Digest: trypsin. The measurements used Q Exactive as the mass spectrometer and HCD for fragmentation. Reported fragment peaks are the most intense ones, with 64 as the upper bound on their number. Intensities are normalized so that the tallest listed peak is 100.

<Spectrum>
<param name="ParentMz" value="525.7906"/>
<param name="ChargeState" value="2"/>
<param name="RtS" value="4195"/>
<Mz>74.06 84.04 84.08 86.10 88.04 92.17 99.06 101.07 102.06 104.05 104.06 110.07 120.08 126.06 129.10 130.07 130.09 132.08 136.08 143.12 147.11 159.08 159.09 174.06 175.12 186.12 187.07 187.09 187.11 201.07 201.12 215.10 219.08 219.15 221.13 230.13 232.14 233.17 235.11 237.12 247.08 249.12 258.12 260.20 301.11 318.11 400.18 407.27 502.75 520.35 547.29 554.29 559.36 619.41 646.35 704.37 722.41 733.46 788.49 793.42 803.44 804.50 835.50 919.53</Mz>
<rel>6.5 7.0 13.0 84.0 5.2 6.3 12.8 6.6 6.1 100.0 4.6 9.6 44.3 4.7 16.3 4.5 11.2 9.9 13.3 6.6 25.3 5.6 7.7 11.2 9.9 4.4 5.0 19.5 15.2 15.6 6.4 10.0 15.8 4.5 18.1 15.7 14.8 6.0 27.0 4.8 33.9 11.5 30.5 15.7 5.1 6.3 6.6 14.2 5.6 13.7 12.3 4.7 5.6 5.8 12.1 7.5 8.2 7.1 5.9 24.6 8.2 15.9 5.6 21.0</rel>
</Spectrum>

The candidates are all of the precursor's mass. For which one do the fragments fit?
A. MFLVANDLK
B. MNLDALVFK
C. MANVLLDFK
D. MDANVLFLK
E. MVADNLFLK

(D)
Matched b and y ions per candidate: 3 for A, 2 for B, 2 for C, 10 for D and 5 for E.

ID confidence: 0.99
Fragment matches: 84.08 is imm. K-NH3, 86.10 is imm. L/I, 88.04 is imm. D, 104.05 is imm. M, 120.08 is imm. F, 129.10 is y1-H2O, 130.09 is y1-NH3, 147.11 is y1, 159.08 is internal-DA-CO, 187.07 is internal-DA, 219.08 is a2, 247.08 is b2, 260.20 is y2, 301.11 is internal-DAN, 318.11 is b3, 400.18 is internal-DANV, 407.27 is y3, 520.35 is y4, 619.41 is y5, 733.46 is y6, 804.50 is y7, 919.53 is y8